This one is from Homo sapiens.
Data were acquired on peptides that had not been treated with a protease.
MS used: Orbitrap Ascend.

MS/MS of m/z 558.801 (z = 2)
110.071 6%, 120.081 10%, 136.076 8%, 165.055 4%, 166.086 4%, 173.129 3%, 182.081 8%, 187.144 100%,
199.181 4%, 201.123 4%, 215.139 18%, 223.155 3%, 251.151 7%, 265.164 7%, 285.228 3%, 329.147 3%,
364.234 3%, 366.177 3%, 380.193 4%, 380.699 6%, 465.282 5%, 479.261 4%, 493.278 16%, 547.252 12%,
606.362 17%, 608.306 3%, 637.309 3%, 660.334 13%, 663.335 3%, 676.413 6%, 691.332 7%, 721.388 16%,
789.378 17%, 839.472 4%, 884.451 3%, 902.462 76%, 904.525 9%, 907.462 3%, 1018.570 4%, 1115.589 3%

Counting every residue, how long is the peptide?
Peptide length = 9 residues.

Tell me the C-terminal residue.
The residue is tyrosine (Y).

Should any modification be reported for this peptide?
No, none to report.

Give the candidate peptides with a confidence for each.
* TLLELHLDY, 99%

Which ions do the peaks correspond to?
110.071 (H immonium), 136.076 (Y immonium), 182.081 (y1), 187.144 (a2), 215.139 (b2), 223.155 (internal LH-CO), 251.151 (internal LH), 364.234 (internal LHL), 366.177 (internal HLD), 380.193 (internal ELH), 479.261 (internal LHLD), 493.278 (internal LELH), 547.252 (y4), 660.334 (y5), 789.378 (y6), 884.451 (y7-H2O), 902.462 (y7)

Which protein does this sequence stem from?
Asporin (ASPN, Q9BXN1), residues 242 to 250.

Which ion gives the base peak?
Ion: a2. m/z: 187.144. Corresponds to the first 2 residues (TL), charge 1+, minus CO.

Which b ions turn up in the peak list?
b2.

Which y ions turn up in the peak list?
y1, y4, y5, y6 and y7.